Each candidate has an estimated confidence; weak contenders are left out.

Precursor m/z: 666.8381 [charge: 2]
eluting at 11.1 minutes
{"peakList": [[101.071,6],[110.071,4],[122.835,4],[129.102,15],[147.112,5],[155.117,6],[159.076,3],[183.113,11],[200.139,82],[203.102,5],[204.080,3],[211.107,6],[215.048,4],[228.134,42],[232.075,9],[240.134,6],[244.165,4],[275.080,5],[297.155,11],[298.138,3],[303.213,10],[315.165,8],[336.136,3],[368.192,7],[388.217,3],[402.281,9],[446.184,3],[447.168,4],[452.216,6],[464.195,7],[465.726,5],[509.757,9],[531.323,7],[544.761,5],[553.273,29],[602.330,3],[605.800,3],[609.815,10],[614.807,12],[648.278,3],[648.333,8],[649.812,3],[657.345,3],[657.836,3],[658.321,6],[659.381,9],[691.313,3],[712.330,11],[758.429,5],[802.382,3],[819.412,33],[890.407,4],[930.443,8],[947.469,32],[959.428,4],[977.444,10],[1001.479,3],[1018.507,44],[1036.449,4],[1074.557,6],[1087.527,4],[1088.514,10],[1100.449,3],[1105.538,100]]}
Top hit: NLSAQC[+57.0215]QEVRK, 0.99
Error: +0.0 ppm
Organism: Homo sapiens
Neutral mass: 1331.662 Da
Stretches of unproven order: none
Annotation:
m/z 101.07: imm Q
m/z 129.10: y1-H2O+
m/z 147.11: y1+
m/z 159.08: internal SA
m/z 200.14: a2+
m/z 211.11: b2-NH3+
m/z 228.13: b2+
m/z 297.16: b3-H2O+
m/z 298.14: b3-NH3+
m/z 303.21: y2+
m/z 315.17: b3+
m/z 368.19: b4-H2O+
m/z 402.28: y3+
m/z 447.17: internal SAQC[+57.0215]
m/z 465.73: y7-NH3++
m/z 509.76: y8++
m/z 531.32: y4+
m/z 544.76: y9-NH3++
m/z 553.27: y9++
m/z 609.82: y10++
m/z 657.84: precursor-H2O++
m/z 658.32: precursor-NH3++
m/z 659.38: y5+
m/z 802.38: y6-NH3+
m/z 819.41: y6+
m/z 930.44: y7-NH3+
m/z 947.47: y7+
m/z 1001.48: y8-NH3+
m/z 1018.51: y8+
m/z 1087.53: y9-H2O+
m/z 1088.51: y9-NH3+
m/z 1105.54: y9+

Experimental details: Origin (species): Homo sapiens. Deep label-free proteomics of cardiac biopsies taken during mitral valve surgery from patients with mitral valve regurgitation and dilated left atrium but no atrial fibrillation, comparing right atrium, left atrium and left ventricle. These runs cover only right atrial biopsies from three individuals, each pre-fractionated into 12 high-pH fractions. The sample: material: right atrium biopsy; clinical group: mitral valve regurgitation; fraction: 3. Peptides were produced with trypsin as the protease. The mass spectrometer used was Q Exactive, with HCD as the fragmentation method.